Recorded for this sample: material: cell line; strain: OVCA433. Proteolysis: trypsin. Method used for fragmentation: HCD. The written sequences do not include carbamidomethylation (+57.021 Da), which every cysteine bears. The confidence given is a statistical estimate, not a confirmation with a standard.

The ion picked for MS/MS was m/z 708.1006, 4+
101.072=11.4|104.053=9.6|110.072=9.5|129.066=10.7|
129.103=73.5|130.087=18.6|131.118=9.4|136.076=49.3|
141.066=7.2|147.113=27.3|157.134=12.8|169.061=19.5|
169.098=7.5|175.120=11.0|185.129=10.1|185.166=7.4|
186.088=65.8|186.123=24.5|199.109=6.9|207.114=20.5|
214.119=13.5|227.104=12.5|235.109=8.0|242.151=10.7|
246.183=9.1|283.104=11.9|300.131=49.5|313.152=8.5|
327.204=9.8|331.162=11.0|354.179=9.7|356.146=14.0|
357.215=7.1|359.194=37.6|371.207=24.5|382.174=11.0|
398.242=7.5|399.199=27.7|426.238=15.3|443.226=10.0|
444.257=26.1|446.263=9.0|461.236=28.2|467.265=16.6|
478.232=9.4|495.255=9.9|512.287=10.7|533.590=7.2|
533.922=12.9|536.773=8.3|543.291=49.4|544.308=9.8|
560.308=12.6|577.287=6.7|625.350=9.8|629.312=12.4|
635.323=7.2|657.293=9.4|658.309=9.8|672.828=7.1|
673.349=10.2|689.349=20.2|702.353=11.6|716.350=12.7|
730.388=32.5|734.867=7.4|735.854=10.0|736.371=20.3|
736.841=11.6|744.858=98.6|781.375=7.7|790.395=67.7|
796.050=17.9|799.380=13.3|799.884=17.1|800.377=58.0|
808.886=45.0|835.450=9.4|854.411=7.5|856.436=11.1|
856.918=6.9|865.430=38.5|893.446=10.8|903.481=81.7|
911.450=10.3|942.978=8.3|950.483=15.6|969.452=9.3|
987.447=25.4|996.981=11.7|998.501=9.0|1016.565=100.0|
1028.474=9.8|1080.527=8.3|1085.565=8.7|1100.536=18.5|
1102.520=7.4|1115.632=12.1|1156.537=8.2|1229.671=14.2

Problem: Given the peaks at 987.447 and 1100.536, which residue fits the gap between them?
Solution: The distance between the peaks is 113.089, which fits the residue mass of leucine or isoleucine (L/I), 113.084.

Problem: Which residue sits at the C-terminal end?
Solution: Residue: lysine (K).

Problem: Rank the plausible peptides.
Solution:
* SDKLPEEMGLLQGSSGDKRAPGDQGEK (confident)

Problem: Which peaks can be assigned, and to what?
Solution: 101.072 = imm Q | 104.053 = imm M | 129.103 = y1-H2O | 130.087 = y1-NH3 | 147.113 = y1 | 313.152 = b3-H2O | 331.162 = b3 | 356.146 = int. PEE | 357.215 = int. DKL | 426.238 = b4-H2O | 443.226 = y4-H2O | 461.236 = y4 | 543.291 = y10²⁺ | 577.287 = y17³⁺ | 629.312 = y12²⁺ | 657.293 = int. PEEMGL | 672.828 = y13²⁺ | 716.350 = y14²⁺ | 735.854 = y15-H2O²⁺ | 744.858 = y15²⁺ | 781.375 = b7-H2O | 790.395 = b23³⁺ | 796.050 = y23³⁺ | 799.380 = b7 | 799.884 = y16-H2O²⁺ | 800.377 = y16-NH3²⁺ | 808.886 = y16²⁺ | 856.918 = y17-NH3²⁺ | 865.430 = y17²⁺ | 950.483 = y19²⁺ | 987.447 = b9 | 1080.527 = y21²⁺ | 1085.565 = y10 | 1100.536 = b10

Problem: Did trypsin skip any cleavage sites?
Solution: 3 missed, following K3, K18 and R19.

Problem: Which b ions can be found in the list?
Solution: b3, b7, b9, b10 and b23.